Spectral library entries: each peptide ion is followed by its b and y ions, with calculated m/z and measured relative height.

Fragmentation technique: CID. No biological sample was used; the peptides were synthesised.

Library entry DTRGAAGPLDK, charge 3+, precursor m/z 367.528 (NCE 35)
[131.574,0.01] = y2²⁺
[147.113,0.06] = y1
[187.095,0.04] = b3²⁺
[188.116,0.01] = y3²⁺
[215.606,0.04] = b4²⁺
[217.082,0.06] = b2
[236.642,1.00] = y4²⁺
[251.124,0.27] = b5²⁺
[262.140,0.08] = y2
[265.153,0.77] = y5²⁺
[286.643,0.46] = b6²⁺
[300.671,0.73] = y6²⁺
[315.154,0.68] = b7²⁺
[336.190,0.06] = y7²⁺
[364.701,0.01] = y8²⁺
[373.183,0.03] = b3
[375.224,0.14] = y3
[420.222,0.17] = b9²⁺
[430.204,0.08] = b4
[442.751,0.28] = y9²⁺
[472.277,0.77] = y4
[477.736,0.23] = b10²⁺
[493.275,0.15] = y10²⁺
[501.242,0.34] = b5
[529.298,0.60] = y5
[572.279,0.30] = b6
[600.335,0.33] = y6
[629.300,0.21] = b7
[671.372,0.01] = y7
[726.353,0.01] = b8
[728.394,0.01] = y8

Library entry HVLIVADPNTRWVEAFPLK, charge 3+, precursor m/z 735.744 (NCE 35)
[232.155,0.01] = b4²⁺
[237.135,0.09] = b2
[260.197,0.01] = y2
[281.689,0.01] = b5²⁺
[288.181,0.01] = y5²⁺
[350.219,0.04] = b3
[357.250,0.08] = y3
[402.237,0.01] = y7²⁺
[423.248,0.01] = b8²⁺
[463.303,0.06] = b4
[480.269,0.01] = b9²⁺
[495.276,0.01] = y8²⁺
[504.318,0.03] = y4
[562.371,0.05] = b5
[573.327,0.01] = y9²⁺
[575.355,0.06] = y5
[608.844,0.01] = b11²⁺
[633.408,0.03] = b6
[680.872,0.01] = y11²⁺
[701.883,0.01] = b12²⁺
[704.398,0.01] = y6
[729.399,0.33] = y12²⁺
[748.435,0.21] = b7
[751.417,0.01] = b13²⁺
[803.466,0.01] = y7
[822.431,0.09] = y14²⁺
[845.488,0.01] = b8
[851.457,0.06] = b15²⁺
[871.965,0.19] = y15²⁺
[924.991,0.05] = b16²⁺
[928.507,0.24] = y16²⁺
[959.531,0.01] = b9
[973.518,0.01] = b17²⁺
[985.049,1.00] = y17²⁺
[989.545,0.01] = y8
[1030.060,0.01] = b18²⁺
[1034.583,0.13] = y18²⁺
[1060.579,0.01] = b10
[1145.647,0.01] = y9
[1216.680,0.01] = b11
[1246.694,0.01] = y10
[1402.759,0.01] = b12
[1457.790,0.01] = y12
[1501.827,0.01] = b13
[1572.817,0.01] = y13
[1643.854,0.01] = y14
[1848.976,0.01] = b16

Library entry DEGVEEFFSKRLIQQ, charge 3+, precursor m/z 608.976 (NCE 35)
[245.077,0.16] = b2
[275.135,0.01] = y2
[302.098,0.08] = b3
[329.206,0.01] = y5²⁺
[388.219,0.01] = y3
[393.253,0.01] = y6²⁺
[401.167,0.08] = b4
[436.769,0.01] = y7²⁺
[501.303,0.01] = y4
[510.303,0.01] = y8²⁺
[530.209,0.01] = b5
[583.838,0.04] = y9²⁺
[584.761,0.02] = b10²⁺
[648.359,0.04] = y10²⁺
[657.404,0.01] = y5
[659.252,0.01] = b6
[662.812,0.01] = b11²⁺
[712.880,0.78] = y11²⁺
[719.354,0.03] = b12²⁺
[762.414,0.15] = y12²⁺
[790.925,1.00] = y13²⁺
[806.320,0.01] = b7
[839.925,0.31] = b14²⁺
[855.446,0.02] = y14²⁺
[872.531,0.01] = y7
[953.389,0.01] = b8
[1019.600,0.01] = y8
[1040.421,0.01] = b9

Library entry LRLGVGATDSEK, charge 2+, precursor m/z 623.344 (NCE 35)
[270.192,0.06] = b2
[276.155,0.04] = y2
[334.216,0.01] = b7²⁺
[363.187,0.47] = y3
[383.277,0.03] = b3
[403.698,0.01] = y8²⁺
[432.209,0.01] = y9²⁺
[440.298,0.04] = b4
[442.253,0.02] = b9²⁺
[478.214,0.05] = y4
[485.769,0.04] = b10²⁺
[539.366,0.15] = b5
[550.291,0.06] = b11²⁺
[566.801,0.09] = y11²⁺
[579.262,0.13] = y5
[596.388,0.11] = b6
[650.299,0.04] = y6
[667.425,0.15] = b7
[707.321,0.14] = y7
[768.473,0.08] = b8
[806.389,0.02] = y8
[863.411,0.08] = y9
[883.500,1.00] = b9
[970.532,0.16] = b10
[976.495,0.19] = y10
[1099.574,0.49] = b11
[1132.596,0.01] = y11